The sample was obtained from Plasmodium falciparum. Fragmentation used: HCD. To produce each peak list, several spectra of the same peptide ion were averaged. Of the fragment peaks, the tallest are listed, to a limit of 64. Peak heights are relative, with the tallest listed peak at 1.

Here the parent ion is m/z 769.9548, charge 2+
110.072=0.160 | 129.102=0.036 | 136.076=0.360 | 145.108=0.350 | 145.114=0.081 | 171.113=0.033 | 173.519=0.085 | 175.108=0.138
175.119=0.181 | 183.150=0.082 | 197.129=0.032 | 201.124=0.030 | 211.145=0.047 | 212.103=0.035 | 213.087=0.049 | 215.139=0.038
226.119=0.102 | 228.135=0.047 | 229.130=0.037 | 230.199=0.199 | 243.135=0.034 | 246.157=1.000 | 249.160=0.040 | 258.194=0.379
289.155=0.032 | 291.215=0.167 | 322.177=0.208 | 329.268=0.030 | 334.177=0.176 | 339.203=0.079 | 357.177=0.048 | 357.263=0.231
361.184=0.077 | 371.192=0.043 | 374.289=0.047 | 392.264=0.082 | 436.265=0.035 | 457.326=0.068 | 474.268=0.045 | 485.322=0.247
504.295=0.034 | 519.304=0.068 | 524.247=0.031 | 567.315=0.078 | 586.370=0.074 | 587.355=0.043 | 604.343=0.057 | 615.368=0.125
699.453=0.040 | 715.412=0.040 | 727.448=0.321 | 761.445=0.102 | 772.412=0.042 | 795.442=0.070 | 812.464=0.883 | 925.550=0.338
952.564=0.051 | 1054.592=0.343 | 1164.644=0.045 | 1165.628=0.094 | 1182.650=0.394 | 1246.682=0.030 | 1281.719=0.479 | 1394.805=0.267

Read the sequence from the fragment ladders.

The 2+ precursor at m/z 769.9548 corresponds to a neutral mass of 1537.895 Da.

Here is the y series, read from the C-terminus and starting from water plus a proton (19.018):
y1 175.119: +156.101 = R
y2 246.157: +71.038 = A
y3 361.184: +115.027 = D
y4 474.268: +113.084 = L/I
y5 587.355: +113.087 = L/I
y6 715.412: +128.057 = Q
y7 812.464: +97.052 = P
y8 925.550: +113.086 = L/I
y9 1054.592: +129.042 = E
y10 1182.650: +128.058 = Q
y11 1281.719: +99.069 = V
Subtracting the last y ion from MH+: 257.18 = L/I with the terminal +144.10

The b series is read from the N-terminus and starts from a proton (1.007):
b1 258.194: +257.187 = L/I with the terminal +144.10
b2 357.263: +99.069 = V
b3 485.322: +128.059 = Q
b5 727.448: +242.126 = tentatively E + L/I, order unknown
b7 952.564: +225.116 = tentatively P + Q, order unknown

Result: (+144.10)-IVQELPQLLDAR, 1537.895 Da (calculated). Caveat: nothing in these steps tells L from I.

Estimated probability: 99%
Ion assignments: cleaved tag 145.11, y1 175.12, internal-LP-CO 183.15, internal-LP 211.15, internal-EL-CO 215.14, internal-PQ 226.12, internal-VQ 228.14, y2-NH3 229.13, a1 230.20, internal-EL 243.14, y2 246.16, b1 258.19, a2 329.27, internal-LPQ 339.20, internal-VQE 357.18, b2 357.26, y3 361.18, internal-QEL 371.19, a3 457.33, y4 474.27, b3 485.32, internal-PQLLD 567.32, y5 587.36, a5 699.45, y6 715.41, b5 727.45, parent-NH3^2+ 761.45, y7-NH3 795.44, y7 812.46, y8 925.55, b7 952.56, y9 1054.59, y10-H2O 1164.64, y10-NH3 1165.63, y10 1182.65, y11 1281.72